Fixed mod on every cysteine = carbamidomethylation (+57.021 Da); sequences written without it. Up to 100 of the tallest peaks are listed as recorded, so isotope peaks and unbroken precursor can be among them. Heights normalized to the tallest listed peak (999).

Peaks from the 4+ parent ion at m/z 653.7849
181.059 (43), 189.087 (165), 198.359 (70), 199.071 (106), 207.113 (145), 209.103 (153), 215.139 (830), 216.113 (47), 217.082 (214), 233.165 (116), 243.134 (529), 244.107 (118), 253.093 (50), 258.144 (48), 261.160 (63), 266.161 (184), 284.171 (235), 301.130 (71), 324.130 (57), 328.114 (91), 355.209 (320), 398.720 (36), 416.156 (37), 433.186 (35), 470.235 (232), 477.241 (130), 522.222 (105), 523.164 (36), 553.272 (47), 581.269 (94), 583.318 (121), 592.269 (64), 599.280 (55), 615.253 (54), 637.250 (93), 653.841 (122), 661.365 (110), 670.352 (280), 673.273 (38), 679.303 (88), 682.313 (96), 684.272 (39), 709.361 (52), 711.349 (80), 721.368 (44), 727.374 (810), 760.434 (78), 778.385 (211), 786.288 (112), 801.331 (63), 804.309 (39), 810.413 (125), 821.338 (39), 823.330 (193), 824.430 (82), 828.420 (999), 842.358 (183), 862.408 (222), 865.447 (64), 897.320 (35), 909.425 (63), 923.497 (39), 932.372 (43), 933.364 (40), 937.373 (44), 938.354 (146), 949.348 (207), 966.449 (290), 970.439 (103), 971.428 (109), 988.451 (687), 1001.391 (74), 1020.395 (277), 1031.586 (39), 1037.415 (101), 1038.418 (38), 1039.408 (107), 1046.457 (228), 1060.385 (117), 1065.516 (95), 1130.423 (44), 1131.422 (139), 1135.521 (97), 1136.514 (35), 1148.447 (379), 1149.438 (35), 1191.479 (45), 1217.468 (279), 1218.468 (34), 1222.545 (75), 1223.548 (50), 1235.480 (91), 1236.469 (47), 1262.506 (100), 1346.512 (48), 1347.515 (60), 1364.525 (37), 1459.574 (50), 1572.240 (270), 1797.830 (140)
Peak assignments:
* 284.171 = y_2 +HK
* 355.209 = y_3 +A
* 470.235 = y_4 +D
* 583.318 = y_5 +L
* 670.352 = y_6 +S
* 727.374 = y_7 +G
* 828.420 = y_8 +T
* 988.451 = y_9 +C
* 1135.521 = y_10 +F
* 1222.545 = y_11 +S
* 243.134 = b_2 +IE
* 1191.479 = b_9
* 1262.506 = b_10 +A
* 266.161 = y_2-H2O
* 709.361 = y_7-H2O
* 810.413 = y_8-H2O
* 970.439 = y_9-H2O
* 971.428 = y_9-NH3
* 215.139 = a_2
* 189.087 = internal ES-CO
* 199.071 = internal ES-H2O
* 209.103 = internal AH
* 217.082 = internal ES
* 253.093 = internal DH
* 258.144 = internal GSL
* 301.130 = internal HY
* 324.130 = internal DAH
* 416.156 = internal DHY
* 1136.514 = y_10 M+1
* 1223.548 = y_11 M+1
Interpretation: IESEMWDHYAQSFCTGSLDAHK
Match confidence: 99%
Close rivals: none found
Modifications: only the fixed ones | Elemental formula: C113H162N30O38S2 | Calculated monoisotopic mass: 2611.1108 Da | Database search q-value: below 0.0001 | Measured neutral mass: 2611.110 Da

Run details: Taxon: Schistosoma mansoni. Sample details: material: esophageal fragment; time: adult, 45 days after mouse infection. The digesting enzyme was trypsin.